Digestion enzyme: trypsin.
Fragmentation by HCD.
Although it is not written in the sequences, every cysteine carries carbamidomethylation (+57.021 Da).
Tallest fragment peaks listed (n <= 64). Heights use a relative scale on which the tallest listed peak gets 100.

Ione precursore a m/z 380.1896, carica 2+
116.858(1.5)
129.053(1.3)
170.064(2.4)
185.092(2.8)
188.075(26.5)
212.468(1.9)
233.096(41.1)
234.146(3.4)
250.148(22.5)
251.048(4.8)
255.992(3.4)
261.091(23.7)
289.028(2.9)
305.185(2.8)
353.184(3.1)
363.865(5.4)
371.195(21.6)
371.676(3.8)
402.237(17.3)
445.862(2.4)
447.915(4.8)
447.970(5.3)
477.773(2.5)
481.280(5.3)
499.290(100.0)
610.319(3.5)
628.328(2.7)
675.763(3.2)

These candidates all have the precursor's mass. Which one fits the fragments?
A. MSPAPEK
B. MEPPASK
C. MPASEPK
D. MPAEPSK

B; MEPPASK. A count of matched b and y ions gives 1 for A, 7 for B, 1 for C and 2 for D.

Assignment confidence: 99%
Ions assigned: y5 499.290, a2 233.096, b2 261.091, y5²⁺ 250.148, y4 402.237, y5-H2O 481.280, precursor-NH3²⁺ 371.676, y6-H2O 610.319, y2 234.146, int(PPAS) 353.184, y3 305.185, y6 628.328